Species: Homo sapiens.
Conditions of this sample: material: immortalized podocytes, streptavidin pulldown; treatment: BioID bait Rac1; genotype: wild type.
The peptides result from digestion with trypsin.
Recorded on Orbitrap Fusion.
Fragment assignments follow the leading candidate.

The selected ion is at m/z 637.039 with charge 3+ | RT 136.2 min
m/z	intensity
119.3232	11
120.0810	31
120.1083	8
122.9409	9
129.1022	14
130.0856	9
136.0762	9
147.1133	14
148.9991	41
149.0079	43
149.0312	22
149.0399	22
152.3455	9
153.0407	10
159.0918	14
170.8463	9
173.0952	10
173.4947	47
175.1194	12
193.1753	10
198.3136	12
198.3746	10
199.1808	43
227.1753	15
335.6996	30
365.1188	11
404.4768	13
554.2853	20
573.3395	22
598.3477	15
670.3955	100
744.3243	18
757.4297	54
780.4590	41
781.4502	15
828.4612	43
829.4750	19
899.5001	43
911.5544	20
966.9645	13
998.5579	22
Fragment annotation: [(175.1194, "y1"), (573.3395, "y5"), (670.3955, "y6"), (335.6996, "y6^2+"), (757.4297, "y7"), (828.4612, "y8"), (899.5001, "y9"), (998.5579, "y10"), (227.1753, "b2"), (598.3477, "b5"), (911.5544, "b8"), (780.4590, "b7-H2O"), (199.1808, "a2")]
Candidate sequences: {"IIIEELSLVAASPTLSPR": 0.99}
Modified residues: none; Formula: C86H149N21O27; Theoretical neutral mass: 1908.0932 Da; Bonds covered: 9 of 17; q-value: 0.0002; Source protein: Serine/threonine-protein kinase N2 (PKN2, Q16513); Taxon: Homo sapiens; Measured neutral mass: 1908.095 Da